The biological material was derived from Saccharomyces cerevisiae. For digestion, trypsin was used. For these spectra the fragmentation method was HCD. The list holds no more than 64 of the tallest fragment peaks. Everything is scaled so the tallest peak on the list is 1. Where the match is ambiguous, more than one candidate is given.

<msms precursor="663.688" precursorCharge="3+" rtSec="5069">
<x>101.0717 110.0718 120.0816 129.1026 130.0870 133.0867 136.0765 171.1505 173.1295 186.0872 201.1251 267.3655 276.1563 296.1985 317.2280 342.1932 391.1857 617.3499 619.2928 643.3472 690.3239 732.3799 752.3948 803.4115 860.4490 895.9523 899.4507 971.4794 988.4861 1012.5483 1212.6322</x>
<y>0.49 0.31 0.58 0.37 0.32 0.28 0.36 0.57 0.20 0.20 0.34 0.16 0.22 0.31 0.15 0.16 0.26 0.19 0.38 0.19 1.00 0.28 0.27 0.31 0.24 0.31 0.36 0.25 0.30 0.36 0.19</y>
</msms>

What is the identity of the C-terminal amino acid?
The residue is lysine (K).

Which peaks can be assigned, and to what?
276.1563 is y2 +EK, 391.1857 is y3 +D, 617.3499 is y5 +LL, 732.3799 is y6 +D, 860.4490 is y7 +Q, 988.4861 is y8 +Q, 895.9523 is y15 2+, 296.1985 is b3 +VVP, 129.1026 is y1-H2O, 130.0870 is y1-NH3, 971.4794 is y8-NH3, 171.1505 is a2, 186.0872 is internal-NA, 619.2928 is internal-PPFYN, 690.3239 is internal-PPFYNA, 101.0717 is Q immonium, 120.0816 is F immonium, 136.0765 is Y immonium

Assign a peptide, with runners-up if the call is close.
VVPPFYNAIQQDLLDEK
Confidence in the match: 99%

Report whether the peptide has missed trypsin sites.
Count: 0.

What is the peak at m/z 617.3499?
For m/z 617.3499, the assignment is y5: the last 5 residues (LLDEK), charge 1+.